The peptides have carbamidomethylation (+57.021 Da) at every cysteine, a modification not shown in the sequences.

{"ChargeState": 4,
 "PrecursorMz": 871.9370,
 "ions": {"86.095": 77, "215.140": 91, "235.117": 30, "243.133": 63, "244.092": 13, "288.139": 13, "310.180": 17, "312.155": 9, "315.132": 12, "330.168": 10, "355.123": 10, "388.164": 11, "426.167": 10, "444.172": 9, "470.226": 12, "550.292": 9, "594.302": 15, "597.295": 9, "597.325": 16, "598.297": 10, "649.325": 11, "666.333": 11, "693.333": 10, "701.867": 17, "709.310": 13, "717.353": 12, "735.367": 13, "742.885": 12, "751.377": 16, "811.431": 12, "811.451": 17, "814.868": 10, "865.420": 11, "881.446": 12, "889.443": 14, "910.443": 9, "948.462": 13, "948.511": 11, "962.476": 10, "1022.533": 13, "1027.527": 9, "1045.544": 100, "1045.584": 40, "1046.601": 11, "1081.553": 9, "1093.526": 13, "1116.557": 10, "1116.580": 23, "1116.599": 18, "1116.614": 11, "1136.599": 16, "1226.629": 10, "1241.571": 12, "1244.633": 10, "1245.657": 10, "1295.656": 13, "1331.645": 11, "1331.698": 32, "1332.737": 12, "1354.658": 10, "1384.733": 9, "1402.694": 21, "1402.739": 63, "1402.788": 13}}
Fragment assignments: [(310.180, "y2"), (597.295, "y4"), (811.431, "y6"), (948.511, "y7"), (1045.544, "y8"), (1116.580, "y9"), (1244.633, "y10"), (1331.698, "y11"), (666.333, "y11 2+"), (1402.694, "y12"), (701.867, "y12 2+"), (1081.553, "y30 3+"), (243.133, "b2"), (330.168, "b3"), (1027.527, "y8-H2O"), (550.292, "y9-NH3 2+"), (1226.629, "y10-H2O"), (693.333, "y12-NH3 2+"), (742.885, "y13-NH3 2+"), (312.155, "b3-H2O"), (215.140, "a2"), (235.117, "int PH"), (388.164, "int LNC"), (86.095, "imm L/I")]
Peptide matches:
1. IESSSASLANGHTLDLNCLVASQAPHTITWYK, 90%
Modifications: only the fixed ones; Bond coverage: 11 of 31; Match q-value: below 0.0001; From protein: Basement membrane-specific heparan sulfate proteoglycan core protein (HSPG2, P98160); Location: 2538-2569; Taxon: Homo sapiens; Order not fixed by the main ion series: I1-E2, S4-V20, T27-I28, T29-W30, Y31-K32

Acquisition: In terms of species, the sample is from Homo sapiens. The enzyme used for digestion was trypsin. Tandem mass spectra were obtained on TripleTOF 5600.